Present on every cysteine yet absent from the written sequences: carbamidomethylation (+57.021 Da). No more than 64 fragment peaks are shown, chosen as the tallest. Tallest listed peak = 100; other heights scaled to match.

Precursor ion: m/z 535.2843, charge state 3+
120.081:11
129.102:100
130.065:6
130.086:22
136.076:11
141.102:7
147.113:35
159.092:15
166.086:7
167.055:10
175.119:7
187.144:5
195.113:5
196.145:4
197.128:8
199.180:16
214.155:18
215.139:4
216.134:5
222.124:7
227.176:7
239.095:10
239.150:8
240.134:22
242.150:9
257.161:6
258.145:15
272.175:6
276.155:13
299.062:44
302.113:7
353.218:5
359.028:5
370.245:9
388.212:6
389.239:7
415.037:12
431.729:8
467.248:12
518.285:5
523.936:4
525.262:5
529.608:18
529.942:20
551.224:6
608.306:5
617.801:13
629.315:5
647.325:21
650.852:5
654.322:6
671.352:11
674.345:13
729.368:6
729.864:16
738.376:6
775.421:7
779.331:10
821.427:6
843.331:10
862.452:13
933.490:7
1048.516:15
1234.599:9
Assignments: 147.113 y1, 276.155 y2, 389.239 y3, 518.285 y4, 647.325 y5, 775.421 y6, 388.212 y6^2, 862.452 y7, 431.729 y7^2, 933.490 y8, 467.248 y8^2, 1048.516 y9, 1234.599 y10, 617.801 y10^2, 674.345 y11^2, 738.376 y12^2, 257.161 b2, 370.245 b3, 671.352 b5, 608.306 b10^2, 729.368 b12^2, 129.102 y1-H2O, 130.086 y1-NH3, 258.145 y2-H2O, 629.315 y5-H2O, 729.864 y12-NH3^2, 239.150 b2-H2O, 240.134 b2-NH3, 120.081 b2-H2O^2, 353.218 b3-NH3, 654.322 b5-NH3, 529.608 precursor-NH3^3, 214.155 int(QI-CO), 216.134 int(SK), 242.150 int(QI), 302.113 int(WD), 159.092 Imm-W, 529.942 precursor-NH3^3 iso1
First choice: KQIWDASKEEIEK - 99%
Error: +3.6 ppm | Share of listed intensity explained: 70% | Protein's organism: Thermoclostridium stercorarium

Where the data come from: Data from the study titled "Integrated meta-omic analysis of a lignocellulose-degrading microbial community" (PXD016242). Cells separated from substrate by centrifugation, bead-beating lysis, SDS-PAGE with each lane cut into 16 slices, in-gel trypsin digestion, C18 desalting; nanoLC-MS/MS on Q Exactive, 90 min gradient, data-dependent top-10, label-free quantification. Conditions of this sample: organism: SEM1b microbial consortium (Ruminiclostridium thermocellum, Coprothermobacter proteolyticus, Methanothermobacter thermautotrophicus and others); material: cells from culture; medium: spruce cellulose medium; time: 38 h. enzyme=trypsin. Measured on Q Exactive (HCD).